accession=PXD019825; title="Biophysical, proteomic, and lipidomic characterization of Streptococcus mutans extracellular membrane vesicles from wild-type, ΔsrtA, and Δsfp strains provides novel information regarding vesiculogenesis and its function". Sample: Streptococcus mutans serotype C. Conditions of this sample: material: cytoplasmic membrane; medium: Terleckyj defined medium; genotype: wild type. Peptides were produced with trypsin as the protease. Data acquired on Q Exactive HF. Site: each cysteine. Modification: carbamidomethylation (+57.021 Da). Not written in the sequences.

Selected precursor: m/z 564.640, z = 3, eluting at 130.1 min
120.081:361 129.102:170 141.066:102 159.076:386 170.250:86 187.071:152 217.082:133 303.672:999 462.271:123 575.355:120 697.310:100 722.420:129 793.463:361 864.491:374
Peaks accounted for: 462.271 = y4; 575.355 = y5; 722.420 = y6; 793.463 = y7; 864.491 = y8; 187.071 = b2; 129.102 = y1-H2O; 697.310 = b7-H2O; 159.076 = a2; 217.082 = internal-SE; 120.081 = imm. F
Possible identities:
* GELSEAQIAAFLMALK: 0.90
Mods: none | Elemental formula: C76H126N18O23S | Calculated mass: 1690.8964 Da | Intensity explained: 67% | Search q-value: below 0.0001 | Protein: Anthranilate phosphoribosyltransferase (trpD, Q8DVF6) | Precursor neutral mass: 1690.898 Da | Order taken from the database: G1-E2, L3-I8, M13-K16